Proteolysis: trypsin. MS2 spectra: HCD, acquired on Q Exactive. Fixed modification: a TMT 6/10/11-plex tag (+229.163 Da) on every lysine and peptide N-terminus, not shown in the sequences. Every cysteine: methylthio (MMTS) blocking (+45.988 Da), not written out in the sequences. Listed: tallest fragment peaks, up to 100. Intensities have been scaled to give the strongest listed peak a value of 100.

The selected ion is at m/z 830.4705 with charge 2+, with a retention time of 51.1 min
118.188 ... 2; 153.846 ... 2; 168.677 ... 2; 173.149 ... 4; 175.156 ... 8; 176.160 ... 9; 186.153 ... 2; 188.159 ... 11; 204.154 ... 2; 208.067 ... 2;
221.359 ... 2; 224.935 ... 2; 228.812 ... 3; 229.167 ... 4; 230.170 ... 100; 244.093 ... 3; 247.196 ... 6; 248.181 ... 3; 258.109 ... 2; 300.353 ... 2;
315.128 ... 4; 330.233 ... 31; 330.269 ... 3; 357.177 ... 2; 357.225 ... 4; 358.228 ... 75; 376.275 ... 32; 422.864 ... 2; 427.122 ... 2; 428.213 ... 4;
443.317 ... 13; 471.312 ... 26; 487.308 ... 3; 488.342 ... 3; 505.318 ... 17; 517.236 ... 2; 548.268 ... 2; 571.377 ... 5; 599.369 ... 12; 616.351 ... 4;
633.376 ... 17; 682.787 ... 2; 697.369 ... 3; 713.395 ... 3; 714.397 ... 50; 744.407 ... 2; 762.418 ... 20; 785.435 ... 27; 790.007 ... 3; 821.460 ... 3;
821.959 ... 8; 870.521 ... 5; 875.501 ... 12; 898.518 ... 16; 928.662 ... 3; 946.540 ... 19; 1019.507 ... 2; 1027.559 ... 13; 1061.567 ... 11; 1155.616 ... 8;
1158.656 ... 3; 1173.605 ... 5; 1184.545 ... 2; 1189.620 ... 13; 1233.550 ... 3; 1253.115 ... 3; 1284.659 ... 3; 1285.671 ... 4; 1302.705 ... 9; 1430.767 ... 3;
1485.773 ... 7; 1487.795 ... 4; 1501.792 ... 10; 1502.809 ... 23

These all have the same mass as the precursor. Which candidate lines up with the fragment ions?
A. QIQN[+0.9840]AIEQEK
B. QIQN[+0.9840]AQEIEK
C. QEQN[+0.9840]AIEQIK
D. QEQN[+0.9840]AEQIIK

Selected: A, QIQN[+0.9840]AIEQEK.

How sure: 99%
Peaks accounted for: whole tag (230.170) | QN[+0.9840] internal (244.093) | EQ internal (258.109) | QN[+0.9840]A internal (315.128) | a1 (330.233) | IQN[+0.9840] internal (357.177) | b1 (358.228) | y1 (376.275) | IQN[+0.9840]A internal (428.213) | a2 (443.317) | b2 (471.312) | y2-H2O (487.308) | y2 (505.318) | a3 (571.377) | b3 (599.369) | y3-NH3 (616.351) | y3 (633.376) | b4-NH3 (697.369) | b4 (714.397) | y4-H2O (744.407) | y4 (762.418) | b5 (785.435) | precursor-H2O^2+ (821.460) | precursor-NH3^2+ (821.959) | a6 (870.521) | y5 (875.501) | b6 (898.518) | y6 (946.540) | b7 (1027.559) | y7 (1061.567) | b8 (1155.616) | y8 (1189.620) | b9 (1284.659) | y9-NH3 (1285.671) | y9 (1302.705)